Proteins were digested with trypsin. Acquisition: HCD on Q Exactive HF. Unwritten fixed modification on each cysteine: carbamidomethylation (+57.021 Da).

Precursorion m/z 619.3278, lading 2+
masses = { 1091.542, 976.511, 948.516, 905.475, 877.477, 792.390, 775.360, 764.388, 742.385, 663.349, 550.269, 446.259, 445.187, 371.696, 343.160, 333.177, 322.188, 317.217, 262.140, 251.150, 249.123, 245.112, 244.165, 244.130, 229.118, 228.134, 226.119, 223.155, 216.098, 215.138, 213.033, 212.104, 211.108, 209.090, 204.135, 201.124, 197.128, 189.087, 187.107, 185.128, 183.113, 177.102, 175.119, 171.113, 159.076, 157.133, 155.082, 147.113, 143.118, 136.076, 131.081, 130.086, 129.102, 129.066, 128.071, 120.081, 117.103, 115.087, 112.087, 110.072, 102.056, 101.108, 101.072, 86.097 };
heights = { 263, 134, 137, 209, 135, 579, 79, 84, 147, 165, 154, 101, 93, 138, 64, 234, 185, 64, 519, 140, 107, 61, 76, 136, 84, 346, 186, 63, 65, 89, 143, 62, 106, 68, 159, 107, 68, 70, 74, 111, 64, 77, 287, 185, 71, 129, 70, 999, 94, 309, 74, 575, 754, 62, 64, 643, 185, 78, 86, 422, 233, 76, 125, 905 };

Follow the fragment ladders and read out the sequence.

The precursor is at m/z 619.3278, its charge is 2+, and its neutral mass is 1236.641 Da.

y ladder (C-terminus first), start = water + proton (19.018):
y1 147.113: +128.095 = K
y2 262.140: +115.027 = D
y3 333.177: +71.037 = A
y4 446.259: +113.082 = L/I
Mass difference, last y ion to MH+: 791.39 = residues not identified by this step

b series, N-terminal residue first, counted from a proton (1.007):
b? 550.269: +549.262 = residues not identified by this step
b? 663.349: +113.080 = L/I
b? 792.390: +129.041 = E
b? 905.475: +113.085 = L/I
b? 976.511: +71.036 = A
b? 1091.542: +115.031 = D
Last b ion to whole peptide (MH+, less water): 128.10 = K

Together the steps give <gap 549.262>LELADK, with each open stretch written as its mass. Read L as L or I.

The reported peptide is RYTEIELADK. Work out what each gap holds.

549.262 Da is RYTE, whose residues add up to 549.255.
Calculated mass 1236.635 Da; observed 1236.641 Da.

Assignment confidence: firm, 99%
Interpreted peaks:
147.11,y1+
86.10,immonium L/I
129.10,y1-H2O+
792.39,b6+
130.09,y1-NH3+
262.14,y2+
136.08,immonium Y
1091.54,b9+
333.18,y3+
102.06,immonium E
905.48,b7+
663.35,b5+
550.27,b4+
948.52,a8+
244.13,y2-H2O+
877.48,a7+
976.51,b8+
157.13,internal LA-CO
185.13,internal LA
446.26,y4+
112.09,immonium R-NH3
775.36,b6-NH3+
101.11,immonium K
245.11,y2-NH3+